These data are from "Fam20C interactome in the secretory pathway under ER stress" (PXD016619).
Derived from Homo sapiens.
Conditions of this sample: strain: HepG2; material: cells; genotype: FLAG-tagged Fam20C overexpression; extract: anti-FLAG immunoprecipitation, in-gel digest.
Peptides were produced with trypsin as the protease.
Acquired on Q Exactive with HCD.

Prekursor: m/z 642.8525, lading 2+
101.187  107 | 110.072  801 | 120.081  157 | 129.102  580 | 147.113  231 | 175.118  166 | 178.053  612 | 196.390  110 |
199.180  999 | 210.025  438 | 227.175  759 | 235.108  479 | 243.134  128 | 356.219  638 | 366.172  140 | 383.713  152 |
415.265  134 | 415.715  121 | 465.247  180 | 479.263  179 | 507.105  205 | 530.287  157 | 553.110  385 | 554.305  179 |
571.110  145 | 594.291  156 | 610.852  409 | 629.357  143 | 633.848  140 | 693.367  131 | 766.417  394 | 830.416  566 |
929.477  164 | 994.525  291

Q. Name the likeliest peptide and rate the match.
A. ILEVHVDKGM[Oxidation]K (confident)

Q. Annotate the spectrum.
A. {"y1": 147.113, "y4": 479.263, "y5": 594.291, "y7": 830.416, "y7²⁺": 415.715, "y8": 929.477, "y8²⁺": 465.247, "b2": 227.175, "b3": 356.219, "y1-H2O": 129.102, "y4-CH4SO": 415.265, "y6-CH4SO": 629.357, "y7-CH4SO": 766.417, "y7-CH4SO²⁺": 383.713, "y9-CH4SO": 994.525, "a2": 199.180, "prec-CH4SO²⁺": 610.852, "prec-H2O²⁺": 633.848, "internal LE": 243.134, "imm. H": 110.072}

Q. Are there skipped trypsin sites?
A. The sequence shows 1: after K8.

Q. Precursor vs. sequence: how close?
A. The theoretical value, m/z 642.8527, yields a relative error of -0.2 ppm.

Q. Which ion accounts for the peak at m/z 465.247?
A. Peak m/z 465.247 -> y8²⁺: the last 8 residues (VHVDKGMK), charge 2+.

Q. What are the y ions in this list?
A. y1, y4, y5, y7 and y8.